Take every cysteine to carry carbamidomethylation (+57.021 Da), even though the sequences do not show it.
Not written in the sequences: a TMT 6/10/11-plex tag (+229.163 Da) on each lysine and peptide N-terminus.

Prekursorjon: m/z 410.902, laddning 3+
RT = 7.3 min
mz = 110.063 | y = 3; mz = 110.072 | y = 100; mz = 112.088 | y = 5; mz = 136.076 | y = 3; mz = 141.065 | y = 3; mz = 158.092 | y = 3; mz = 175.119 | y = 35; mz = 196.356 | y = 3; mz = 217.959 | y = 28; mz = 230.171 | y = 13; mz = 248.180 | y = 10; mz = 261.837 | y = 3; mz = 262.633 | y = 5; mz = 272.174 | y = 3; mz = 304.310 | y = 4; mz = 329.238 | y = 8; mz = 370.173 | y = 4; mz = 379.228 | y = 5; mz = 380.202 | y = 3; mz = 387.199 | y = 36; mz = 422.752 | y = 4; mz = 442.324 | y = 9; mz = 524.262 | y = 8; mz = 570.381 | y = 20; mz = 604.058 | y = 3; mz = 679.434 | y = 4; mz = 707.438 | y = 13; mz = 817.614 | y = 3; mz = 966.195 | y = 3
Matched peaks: y1 +R = 175.119; y3 +PD = 387.199; y4 +H = 524.262; y4++ = 262.633; b1 +V = 329.238; b2 +I = 442.324; b3 +Q = 570.381; b4 +H = 707.438; b5++ +H = 422.752; y1-NH3 = 158.092; y3-NH3 = 370.173; immonium H = 110.072; immonium R-NH3 = 112.088; cleaved tag = 230.171
Candidate: VIQHHPDR
ID confidence: near certain
Modified residues: only the fixed ones; Elemental formula: C51[13C]4H88N17[15N]O14; Calculated monoisotopic mass: 1229.6832 Da; Explained intensity: 77%; Bond coverage: 6 of 7; Protein match: THO complex subunit 7 (Thoc7, A0A8I6ABD9); Residues: 184-191; Organism: Rattus norvegicus; Precursor neutral mass: 1229.684 Da; Residues whose order the peaks leave open: P6-D7

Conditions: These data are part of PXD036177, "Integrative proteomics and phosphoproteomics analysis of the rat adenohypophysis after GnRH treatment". Sample organism: Rattus norvegicus. The sample: material: adenohypophysis; multiplexed conditions: negative control and GnRH (gonadorelin) treated. The digesting enzyme was trypsin. Precursors were fragmented using HCD; instrument: Q Exactive HF.